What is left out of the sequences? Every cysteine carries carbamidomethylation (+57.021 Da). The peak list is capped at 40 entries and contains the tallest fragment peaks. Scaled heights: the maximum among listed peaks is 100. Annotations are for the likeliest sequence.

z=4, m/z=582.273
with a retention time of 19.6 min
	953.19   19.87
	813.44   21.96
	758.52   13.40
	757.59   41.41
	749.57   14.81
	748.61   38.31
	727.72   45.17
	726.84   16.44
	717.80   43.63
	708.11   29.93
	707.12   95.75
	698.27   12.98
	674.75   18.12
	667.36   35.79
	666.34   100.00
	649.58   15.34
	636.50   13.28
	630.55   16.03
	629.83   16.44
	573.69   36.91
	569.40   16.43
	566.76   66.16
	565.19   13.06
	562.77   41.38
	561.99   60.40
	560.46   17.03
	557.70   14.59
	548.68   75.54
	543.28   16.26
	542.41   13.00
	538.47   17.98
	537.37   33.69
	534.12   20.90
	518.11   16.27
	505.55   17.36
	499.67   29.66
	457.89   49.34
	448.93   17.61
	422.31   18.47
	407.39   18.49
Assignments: y5 at 666.34, b13++ at 707.12, y14+++ at 561.99, y7++ at 457.89, b19+++ at 727.72, b14++ at 757.59, b14-H2O++ at 748.61, y5 13C at 667.36, y4 at 537.37, y6 at 813.44, b17++ at 953.19, y6++ at 407.39, y3 at 422.31, b14+++ at 505.55, y11++ at 649.58, b10++ at 565.19
First choice: ASEDLKTHM(+15.99)VVANTM(+15.99)EDFQK
Chance of being right: 90%
Lower-ranked matches: -
Modifications: oxidation on M9 and oxidation on M15 | Monoisotopic mass: 2325.0617 Da | Backbone bonds with an ion: 9 of 19 | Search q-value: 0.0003 | Protein match: Bifunctional glutamate/proline--tRNA ligase (EPRS1, P07814) | Position in protein: 1416-1435 | Residues whose order the peaks leave open: A1-K6, T7-M9, V11-N13, F18-Q19

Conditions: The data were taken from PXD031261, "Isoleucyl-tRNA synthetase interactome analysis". Sample organism: Homo sapiens. Sample details: strain: HEK293T; material: cells (anti-Flag affinity purification eluate); treatment: bait: Flag-tagged IARS1 construct; extract: anti-Flag immunoprecipitation, in-gel trypsin digest. Protease used: trypsin. Tandem mass spectra were obtained on Orbitrap Fusion Lumos. Low-resolution MS/MS; allow 0.5 m/z on fragment masses.